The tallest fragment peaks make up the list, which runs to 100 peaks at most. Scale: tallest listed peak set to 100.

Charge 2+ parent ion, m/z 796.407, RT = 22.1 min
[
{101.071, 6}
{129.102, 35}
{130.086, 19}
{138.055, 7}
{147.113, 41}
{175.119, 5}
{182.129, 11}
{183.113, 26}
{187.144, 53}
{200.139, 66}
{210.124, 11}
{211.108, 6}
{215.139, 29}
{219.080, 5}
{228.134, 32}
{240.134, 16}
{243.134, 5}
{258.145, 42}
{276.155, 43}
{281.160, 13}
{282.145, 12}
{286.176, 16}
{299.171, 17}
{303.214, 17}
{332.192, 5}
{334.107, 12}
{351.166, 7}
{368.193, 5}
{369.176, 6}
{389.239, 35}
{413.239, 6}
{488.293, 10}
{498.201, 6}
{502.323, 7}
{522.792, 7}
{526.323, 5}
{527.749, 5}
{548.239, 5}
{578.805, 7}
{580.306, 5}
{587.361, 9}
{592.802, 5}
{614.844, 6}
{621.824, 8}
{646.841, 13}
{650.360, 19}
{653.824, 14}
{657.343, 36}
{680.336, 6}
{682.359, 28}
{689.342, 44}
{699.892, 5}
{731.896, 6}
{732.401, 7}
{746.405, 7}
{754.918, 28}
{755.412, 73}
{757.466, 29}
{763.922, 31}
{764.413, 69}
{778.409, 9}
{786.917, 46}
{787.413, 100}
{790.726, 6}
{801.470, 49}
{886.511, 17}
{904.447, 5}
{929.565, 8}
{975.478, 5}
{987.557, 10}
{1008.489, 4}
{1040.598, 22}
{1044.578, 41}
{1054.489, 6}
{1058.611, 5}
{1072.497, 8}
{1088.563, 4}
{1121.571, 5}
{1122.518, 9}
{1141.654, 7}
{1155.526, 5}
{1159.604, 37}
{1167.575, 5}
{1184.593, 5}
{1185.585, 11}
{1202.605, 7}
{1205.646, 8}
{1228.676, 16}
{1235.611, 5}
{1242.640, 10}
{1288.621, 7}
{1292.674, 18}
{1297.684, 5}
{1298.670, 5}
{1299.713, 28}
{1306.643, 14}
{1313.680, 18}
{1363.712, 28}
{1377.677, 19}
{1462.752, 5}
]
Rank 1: TIAM(ox)DGTEGLVRGQK (prob. 0.99)
Elemental formula: C65H114N20O24S; Share of listed intensity explained: 39%; Bonds covered: 11 of 14; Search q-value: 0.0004; Protein match: ATP synthase F(1) complex subunit beta, mitochondrial (ATP5F1B, P06576); Location: 110-124
Annotation: precursor-CH4SO 2+ at 764.413, a2 at 187.144, y13 2+ at 689.342, y2-NH3 at 258.145, y1 at 147.113, y10 at 1044.578, y11 at 1159.604, y13-CH4SO 2+ at 657.343, y1-H2O at 129.102, b2 at 215.139, y7 at 757.466, y1-NH3 at 130.086, y13 at 1377.677, y13-CH4SO at 1313.680, y8 at 886.511, b3 at 286.176, y12 2+ at 653.824, y12 at 1306.643, int. AM(ox)D at 334.107, y12-CH4SO at 1242.640, y9 at 987.557, y4 at 488.293, y5 at 587.361, y12-CH4SO 2+ at 621.824, y10 2+ at 522.792, y12-H2O at 1288.621, immonium Q at 101.071, y13-H2O 2+ at 680.336, b5 at 548.239, y3 at 332.192, y11 2+ at 580.306

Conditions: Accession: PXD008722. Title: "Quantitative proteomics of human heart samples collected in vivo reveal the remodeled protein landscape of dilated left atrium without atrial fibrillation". Sample organism: Homo sapiens. Conditions of this sample: material: right atrium biopsy; clinical group: mitral valve regurgitation; fraction: 1. Protease for the digest: trypsin. Which instrument and fragmentation? Q Exactive and HCD.